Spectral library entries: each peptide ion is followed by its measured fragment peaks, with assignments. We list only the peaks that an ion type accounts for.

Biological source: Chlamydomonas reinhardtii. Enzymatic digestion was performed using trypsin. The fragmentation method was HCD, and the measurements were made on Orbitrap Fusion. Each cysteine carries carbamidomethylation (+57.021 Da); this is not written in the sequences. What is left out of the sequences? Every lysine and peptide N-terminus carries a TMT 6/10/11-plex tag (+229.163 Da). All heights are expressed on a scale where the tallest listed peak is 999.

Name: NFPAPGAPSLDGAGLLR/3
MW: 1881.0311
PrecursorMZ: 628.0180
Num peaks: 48
120.08 30 immonium F
155.08 223 internal PG
157.10 65 internal PS-28
167.08 49 internal PS-18
169.10 15 internal PA
173.13 12 internal SL-28
175.12 65 y1
185.09 118 internal PS
201.12 18 internal SL
226.12 159 internal APG
230.17 82 cleaved tag
271.18 21 y2-17
280.16 33 internal PSL-18
288.20 16 y2
298.18 24 internal PSL
344.21 124 b1
401.29 15 y3
413.20 71 internal PSLD
458.31 75 y4
463.29 82 a2
490.78 19 y10-18^2
491.28 562 b2
499.79 233 y10^2
529.35 59 y5
535.31 29 y11^2
569.34 17 y6-17
586.37 463 y6
588.33 105 b3
612.34 70 y13^2
631.38 194 a4
642.35 21 b4-17
659.37 999 b4
683.38 19 y7-18
684.37 19 y7-17
701.40 389 y7
785.45 40 a6
813.45 379 b6
856.49 232 a7
867.46 15 b7-17
883.49 58 y9-18
884.49 464 b7
901.51 441 y9
980.56 49 y10-18
998.57 876 y10
1068.56 15 b9
1069.59 44 y11
1126.62 113 y12
1223.67 79 y13
P(correct): 99%